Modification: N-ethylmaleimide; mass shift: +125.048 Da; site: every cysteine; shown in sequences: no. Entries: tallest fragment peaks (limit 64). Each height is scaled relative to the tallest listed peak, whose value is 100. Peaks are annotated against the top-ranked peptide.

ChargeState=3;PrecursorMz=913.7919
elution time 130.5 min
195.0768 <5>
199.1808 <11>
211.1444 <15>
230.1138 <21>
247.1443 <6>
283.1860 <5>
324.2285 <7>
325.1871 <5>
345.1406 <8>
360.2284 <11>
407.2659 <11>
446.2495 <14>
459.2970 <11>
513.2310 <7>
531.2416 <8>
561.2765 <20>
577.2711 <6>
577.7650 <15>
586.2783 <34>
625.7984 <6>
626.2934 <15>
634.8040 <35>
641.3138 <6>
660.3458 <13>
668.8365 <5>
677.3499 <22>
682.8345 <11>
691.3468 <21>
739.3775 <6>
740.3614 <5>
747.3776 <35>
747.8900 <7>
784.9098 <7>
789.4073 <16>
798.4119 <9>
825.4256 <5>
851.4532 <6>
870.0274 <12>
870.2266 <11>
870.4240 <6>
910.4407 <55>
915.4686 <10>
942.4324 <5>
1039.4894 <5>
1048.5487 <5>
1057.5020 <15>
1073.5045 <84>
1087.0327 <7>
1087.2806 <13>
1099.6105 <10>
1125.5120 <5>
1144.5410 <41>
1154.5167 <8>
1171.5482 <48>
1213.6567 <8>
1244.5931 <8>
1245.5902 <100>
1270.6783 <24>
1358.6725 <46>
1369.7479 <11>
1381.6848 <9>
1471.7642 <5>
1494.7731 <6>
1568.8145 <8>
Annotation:
211.1444 → internal-PL
230.1138 → b2+
283.1860 → y2+
324.2285 → internal-PLI
325.1871 → internal-NPL
345.1406 → b3+
446.2495 → y3+
513.2310 → b5-H2O+
531.2416 → b5+
561.2765 → y4+
577.2711 → b10-H2O++
577.7650 → b10-NH3++
586.2783 → b10++
625.7984 → b11-H2O++
626.2934 → b11-NH3++
634.8040 → b11++
660.3458 → y5+
682.8345 → b12-NH3++
691.3468 → b12++
739.3775 → b13-NH3++
747.3776 → y6+
747.8900 → b13++
784.9098 → y13++
789.4073 → b14-H2O++
798.4119 → b14++
825.4256 → b15-NH3++
910.4407 → y7+
915.4686 → b16++
1039.4894 → b9-H2O+
1057.5020 → b9+
1073.5045 → y8+
1144.5410 → y9+
1154.5167 → b10-NH3+
1171.5482 → b10+
1245.5902 → y10+
1358.6725 → y11+
1381.6848 → b12+
1471.7642 → y12+
1494.7731 → b13+
1568.8145 → y13+
Assignment: TQDSVK[Label:13C(6)15N(2)]DFQNPLITAYYSVDYQK[Label:13C(6)15N(2)], 0.99
Mods: a heavy SILAC label on K6 and a heavy SILAC label on K23 | Share of listed intensity explained: 78% | Backbone bonds with an ion: 16 of 22 | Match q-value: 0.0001

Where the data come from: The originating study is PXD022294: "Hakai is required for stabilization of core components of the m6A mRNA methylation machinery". The material is from Drosophila melanogaster. Conditions of this sample: strain: S2R+; material: cells; silac mix: Hakai knockdown (heavy) vs lacZ control knockdown (light), forward. Digested with trypsin. MS2 spectra: HCD, acquired on Q Exactive Plus.